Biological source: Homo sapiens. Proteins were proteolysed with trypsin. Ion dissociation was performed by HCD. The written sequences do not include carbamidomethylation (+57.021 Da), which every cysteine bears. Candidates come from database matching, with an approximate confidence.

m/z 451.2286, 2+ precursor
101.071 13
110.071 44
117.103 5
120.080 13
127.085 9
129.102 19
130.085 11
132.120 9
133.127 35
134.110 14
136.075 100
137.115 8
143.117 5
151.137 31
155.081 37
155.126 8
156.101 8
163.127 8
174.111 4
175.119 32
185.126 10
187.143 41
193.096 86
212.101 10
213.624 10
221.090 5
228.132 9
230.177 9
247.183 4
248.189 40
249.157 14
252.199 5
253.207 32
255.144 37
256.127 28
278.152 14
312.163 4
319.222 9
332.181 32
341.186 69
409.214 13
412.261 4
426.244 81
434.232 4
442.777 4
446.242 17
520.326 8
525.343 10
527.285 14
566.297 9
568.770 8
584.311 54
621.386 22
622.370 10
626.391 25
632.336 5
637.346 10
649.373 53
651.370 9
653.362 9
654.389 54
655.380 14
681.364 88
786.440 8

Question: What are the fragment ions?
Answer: 175.119 y1, 426.244 y4, 213.624 y4++, 527.285 y5, 584.311 y6, 681.364 y7, 341.186 y7++, 221.090 b2, 255.144 y2-NH3, 312.163 y3-NH3, 409.214 y4-NH3, 566.297 y6-H2O, 332.181 y7-H2O++, 193.096 a2, 127.085 internal PG-CO, 155.081 internal PG, 256.127 internal PGT, 136.075 immonium Y

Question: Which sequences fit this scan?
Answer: GYPGTPGPR
Estimated confidence: 0.99

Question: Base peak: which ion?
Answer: The ion observed at m/z 136.075 is immonium Y. It represents the immonium ion of tyrosine.

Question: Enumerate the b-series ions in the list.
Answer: b2.

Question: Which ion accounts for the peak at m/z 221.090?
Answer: Peak m/z 221.090 -> b2: the first 2 residues (GY), charge 1+.

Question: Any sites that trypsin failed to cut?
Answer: None present.